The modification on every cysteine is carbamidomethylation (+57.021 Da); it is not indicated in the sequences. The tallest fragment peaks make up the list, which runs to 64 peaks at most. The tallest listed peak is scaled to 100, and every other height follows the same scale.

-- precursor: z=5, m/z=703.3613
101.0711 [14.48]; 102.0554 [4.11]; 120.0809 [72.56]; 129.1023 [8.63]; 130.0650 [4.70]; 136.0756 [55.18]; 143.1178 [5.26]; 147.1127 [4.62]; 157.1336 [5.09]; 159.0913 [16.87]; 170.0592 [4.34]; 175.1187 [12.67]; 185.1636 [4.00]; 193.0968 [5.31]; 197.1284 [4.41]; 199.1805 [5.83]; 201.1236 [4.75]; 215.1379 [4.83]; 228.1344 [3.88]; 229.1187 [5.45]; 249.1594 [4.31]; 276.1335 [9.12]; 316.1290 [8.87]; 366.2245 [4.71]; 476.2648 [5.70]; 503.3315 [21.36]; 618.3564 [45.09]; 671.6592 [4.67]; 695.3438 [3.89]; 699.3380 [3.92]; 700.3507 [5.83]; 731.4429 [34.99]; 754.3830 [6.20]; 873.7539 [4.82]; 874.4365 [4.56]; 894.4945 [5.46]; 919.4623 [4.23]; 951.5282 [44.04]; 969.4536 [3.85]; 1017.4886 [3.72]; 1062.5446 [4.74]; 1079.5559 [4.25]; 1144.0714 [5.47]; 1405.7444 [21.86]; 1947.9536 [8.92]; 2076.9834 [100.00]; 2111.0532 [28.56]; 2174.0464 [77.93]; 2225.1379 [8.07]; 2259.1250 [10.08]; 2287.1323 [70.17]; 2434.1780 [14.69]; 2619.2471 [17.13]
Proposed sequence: WELLQQM[Oxidation]NVGTRPINLEPIFQGYIDSLKR, carrying a potassium ion in place of a proton (+37.956 Da) at an undetermined site (possible, 40%) / something else (possible, 60%)
Observed mass: 3511.770 Da
Labelled peaks:
101.0711	Q immonium
102.0554	E immonium
120.0809	F immonium
136.0756	Y immonium
159.0913	W immonium
175.1187	y1+
201.1236	int SL
228.1344	int IN
229.1187	int ID
276.1335	int FQ
366.2245	y6++
476.2648	y8++
503.3315	y4+
618.3564	y5+
731.4429	y6+
894.4945	y7+
951.5282	y8+
1062.5446	y9-NH3+
1144.0714	b19++
1947.9536	b16+
2076.9834	b17+
2174.0464	b18+
2259.1250	a19+
2287.1323	b19+
2434.1780	b20+
2619.2471	b22+

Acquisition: Sampled organism(s): Medicago x varia. The peptides result from digestion with trypsin.